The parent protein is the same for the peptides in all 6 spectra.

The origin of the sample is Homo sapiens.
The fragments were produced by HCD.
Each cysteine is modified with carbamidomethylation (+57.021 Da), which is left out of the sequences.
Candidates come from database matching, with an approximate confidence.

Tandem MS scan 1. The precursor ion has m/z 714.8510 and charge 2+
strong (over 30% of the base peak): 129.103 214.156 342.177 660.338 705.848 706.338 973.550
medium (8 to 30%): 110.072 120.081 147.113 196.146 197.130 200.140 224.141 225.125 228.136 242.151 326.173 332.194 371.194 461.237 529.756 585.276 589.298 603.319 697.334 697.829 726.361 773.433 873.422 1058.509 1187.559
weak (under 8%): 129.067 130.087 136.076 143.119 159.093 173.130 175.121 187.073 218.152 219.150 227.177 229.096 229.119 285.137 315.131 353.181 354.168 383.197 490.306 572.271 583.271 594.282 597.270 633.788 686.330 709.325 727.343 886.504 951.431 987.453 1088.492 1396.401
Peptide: QLEGQFHQENAK (prob. 99%)
Interpreted peaks: 110.072: immonium H | 120.081: immonium F | 129.103: y1-H2O | 130.087: y1-NH3 | 147.113: y1 | 187.073: internal EG | 200.140: y2-H2O | 214.156: a2 | 218.152: y2 | 224.141: b2-H2O | 225.125: b2-NH3 | 242.151: b2 | 285.137: internal FH | 315.131: internal EGQ | 332.194: y3 | 353.181: b3-H2O | 354.168: b3-NH3 | 371.194: b3 | 461.237: y4 | 529.756: y9^2 | 572.271: y5-NH3 | 585.276: y10-H2O^2 | 589.298: y5 | 594.282: y10^2 | 597.270: b10-H2O^2 | 705.848: precursor-H2O^2 | 706.338: precursor-NH3^2 | 709.325: y6-NH3 | 726.361: y6 | 873.422: y7 | 951.431: b8-NH3 | 1058.509: y9 | 1187.559: y10

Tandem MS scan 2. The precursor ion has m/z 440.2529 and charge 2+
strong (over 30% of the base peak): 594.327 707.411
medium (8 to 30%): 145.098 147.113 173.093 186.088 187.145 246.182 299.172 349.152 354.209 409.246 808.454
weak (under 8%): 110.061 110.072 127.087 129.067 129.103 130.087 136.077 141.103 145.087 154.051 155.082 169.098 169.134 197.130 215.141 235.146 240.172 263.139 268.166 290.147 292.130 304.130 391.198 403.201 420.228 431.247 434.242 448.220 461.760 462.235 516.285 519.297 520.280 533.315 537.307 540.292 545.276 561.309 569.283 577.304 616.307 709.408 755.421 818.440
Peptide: ATIGQYVK (prob. 99%)
Interpreted peaks: 129.103: y1-H2O | 130.087: y1-NH3 | 136.077: immonium Y | 145.098: a2 | 147.113: y1 | 155.082: b2-H2O | 173.093: b2 | 186.088: internal GQ | 187.145: internal TI-CO | 197.130: internal TI-H2O | 215.141: internal TI | 235.146: internal YV-CO | 246.182: y2 | 263.139: internal YV | 268.166: b3-H2O | 292.130: internal QY | 299.172: internal IGQ | 349.152: internal GQY | 354.209: y6^2 | 391.198: internal QYV | 409.246: y3 | 431.247: precursor-H2O^2 | 448.220: internal GQYV | 462.235: internal IGQY | 519.297: y4-H2O | 520.280: y4-NH3 | 537.307: y4 | 577.304: y5-NH3 | 594.327: y5 | 616.307: b6-H2O | 707.411: y6 | 808.454: y7

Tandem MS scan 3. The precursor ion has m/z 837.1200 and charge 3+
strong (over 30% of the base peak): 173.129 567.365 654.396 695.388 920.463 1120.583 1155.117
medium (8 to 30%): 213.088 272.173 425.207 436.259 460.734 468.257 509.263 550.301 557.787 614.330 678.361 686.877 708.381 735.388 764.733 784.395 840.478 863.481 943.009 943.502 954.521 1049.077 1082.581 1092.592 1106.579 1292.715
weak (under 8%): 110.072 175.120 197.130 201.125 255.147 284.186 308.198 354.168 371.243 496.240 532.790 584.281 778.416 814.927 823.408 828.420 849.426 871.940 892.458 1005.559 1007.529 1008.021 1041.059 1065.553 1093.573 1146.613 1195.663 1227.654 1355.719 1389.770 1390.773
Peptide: SLPDSGARPPAAPPLQNWSPVVPR (prob. 99%)
Interpreted peaks: 173.129: a2 | 175.120: y1 | 197.130: internal PV | 201.125: b2 | 213.088: internal PD | 255.147: y2-NH3 | 272.173: y2 | 284.186: y5^2 | 308.198: internal PPL | 371.243: y3 | 436.259: internal PPLQ | 532.790: y9-H2O^2 | 550.301: internal PPLQN | 567.365: y5 | 584.281: internal PDSGAR | 654.396: y6 | 686.877: y12-NH3^2 | 695.388: y12^2 | 778.416: b16^2 | 784.395: b8 | 840.478: y7 | 863.481: y16^2 | 954.521: y8 | 1005.559: y19^2 | 1049.077: y20^2 | 1065.553: y9-NH3 | 1082.581: y9 | 1092.592: a12 | 1120.583: b12 | 1146.613: y22-NH3^2 | 1155.117: y22^2 | 1195.663: y10 | 1292.715: y11 | 1389.770: y12 | 1390.773: y12 13C

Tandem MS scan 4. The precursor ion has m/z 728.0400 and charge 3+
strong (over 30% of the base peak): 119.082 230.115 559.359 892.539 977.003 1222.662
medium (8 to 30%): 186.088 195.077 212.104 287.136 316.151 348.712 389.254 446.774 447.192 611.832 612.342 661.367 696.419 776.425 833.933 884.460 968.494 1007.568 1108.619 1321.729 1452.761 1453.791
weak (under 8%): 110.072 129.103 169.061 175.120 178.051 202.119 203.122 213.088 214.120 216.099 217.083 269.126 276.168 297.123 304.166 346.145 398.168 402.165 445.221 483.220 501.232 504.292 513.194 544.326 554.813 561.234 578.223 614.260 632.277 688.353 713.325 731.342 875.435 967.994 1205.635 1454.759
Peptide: TQGQTDVMVNTDPVHGLLTR (prob. 99%)
Interpreted peaks: 110.072: immonium H | 175.120: y1 | 186.088: internal QG | 202.119: a2 | 212.104: b2-H2O | 213.088: b2-NH3 | 214.120: internal VN | 216.099: internal NT | 217.083: internal TD | 230.115: b2 | 269.126: b3-H2O | 276.168: y2 | 287.136: b3 | 316.151: internal TDV | 346.145: internal DVM | 348.712: y6^2 | 389.254: y3 | 398.168: b4-NH3 | 402.165: internal GQTD | 446.774: y8^2 | 447.192: internal TDVM | 504.292: y9^2 | 554.813: y10^2 | 559.359: y5 | 611.832: y11^2 | 661.367: y12^2 | 696.419: y6 | 776.425: y14^2 | 833.933: y15^2 | 884.460: y16^2 | 892.539: y8 | 967.994: y18-H2O^2 | 968.494: y18-NH3^2 | 977.003: y18^2 | 1007.568: y9 | 1108.619: y10 | 1205.635: y11-NH3 | 1222.662: y11 | 1321.729: y12 | 1452.761: y13

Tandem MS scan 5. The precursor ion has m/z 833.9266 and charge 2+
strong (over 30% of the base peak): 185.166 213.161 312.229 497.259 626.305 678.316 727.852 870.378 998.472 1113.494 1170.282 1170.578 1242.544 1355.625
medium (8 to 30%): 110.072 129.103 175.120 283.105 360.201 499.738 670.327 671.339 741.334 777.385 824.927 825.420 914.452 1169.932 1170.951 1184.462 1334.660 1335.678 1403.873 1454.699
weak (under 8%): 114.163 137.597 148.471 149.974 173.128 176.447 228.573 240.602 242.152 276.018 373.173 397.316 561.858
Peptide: LVVLEDKEDEHNAR (prob. 99%)
Interpreted peaks: 110.072: immonium H | 175.120: y1 | 185.166: a2 | 213.161: b2 | 312.229: b3 | 360.201: y3 | 373.173: internal EDK | 497.259: y4 | 499.738: y8^2 | 626.305: y5 | 678.316: y11^2 | 727.852: y12^2 | 741.334: y6 | 777.385: y13^2 | 824.927: precursor-H2O^2 | 825.420: precursor-NH3^2 | 870.378: y7 | 998.472: y8 | 1113.494: y9 | 1170.578: b10 | 1242.544: y10 | 1355.625: y11 | 1454.699: y12

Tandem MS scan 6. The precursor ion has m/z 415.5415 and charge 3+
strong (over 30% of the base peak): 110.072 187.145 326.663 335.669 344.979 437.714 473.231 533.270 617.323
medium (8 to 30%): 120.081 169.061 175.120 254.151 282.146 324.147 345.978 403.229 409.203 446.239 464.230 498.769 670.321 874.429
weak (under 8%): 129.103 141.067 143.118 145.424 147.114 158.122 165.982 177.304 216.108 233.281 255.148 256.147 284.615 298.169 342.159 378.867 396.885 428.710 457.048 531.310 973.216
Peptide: EGLAGFHSSSPR (prob. 99%)
Interpreted peaks: 110.072: immonium H | 120.081: immonium F | 169.061: b2-H2O | 175.120: y1 | 255.148: y2-NH3 | 282.146: b3-H2O | 326.663: y6-H2O^2 | 335.669: y6^2 | 342.159: internal GFH | 409.203: y7^2 | 428.710: y8-H2O^2 | 437.714: y8^2 | 446.239: y4 | 464.230: y9-H2O^2 | 473.231: y9^2 | 533.270: y5 | 874.429: y8

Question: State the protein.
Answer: KN motif and ankyrin repeat domain-containing protein 4 (KANK4, Q5T7N3).

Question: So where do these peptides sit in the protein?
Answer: SLPDSGARPPAAPPLQNWSPVVPR (74-97), EGLAGFHSSSPR (208-219), LVVLEDKEDEHNAR (258-271), QLEGQFHQENAK (393-404), TQGQTDVMVNTDPVHGLLTR (406-425), ATIGQYVK (558-565).

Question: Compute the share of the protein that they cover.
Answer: Coverage by residue: 90 of 995 (9%).